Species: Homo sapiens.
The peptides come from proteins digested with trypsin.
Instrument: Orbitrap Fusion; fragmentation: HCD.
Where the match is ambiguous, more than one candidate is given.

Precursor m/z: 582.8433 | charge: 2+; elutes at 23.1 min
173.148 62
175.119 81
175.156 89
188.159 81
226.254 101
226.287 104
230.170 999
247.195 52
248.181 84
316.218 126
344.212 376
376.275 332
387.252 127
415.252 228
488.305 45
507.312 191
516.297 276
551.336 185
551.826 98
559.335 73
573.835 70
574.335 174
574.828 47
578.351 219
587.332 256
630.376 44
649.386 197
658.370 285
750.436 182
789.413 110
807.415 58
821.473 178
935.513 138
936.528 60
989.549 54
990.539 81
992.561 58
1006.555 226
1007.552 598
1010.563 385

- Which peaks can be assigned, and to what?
  376.275 (y1), 507.312 (y2), 578.351 (y3), 649.386 (y4), 750.436 (y5), 821.473 (y6), 344.212 (b1), 415.252 (b2), 516.297 (b3), 587.332 (b4), 658.370 (b5), 789.413 (b6), 316.218 (a1), 387.252 (a2), 488.305 (a3), 559.335 (a4), 630.376 (a5), 573.835 (p-H2O 2+), 574.335 (p-NH3 2+), 230.170 (whole tag)

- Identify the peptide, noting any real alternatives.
    (tmt)-NATAAMK(tmt): 0.99

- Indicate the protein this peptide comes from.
  Runt-related transcription factor 1 (RUNX1, Q01196), residues 119 to 125.

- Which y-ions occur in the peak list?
  y1, y2, y3, y4, y5 and y6.

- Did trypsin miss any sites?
  No.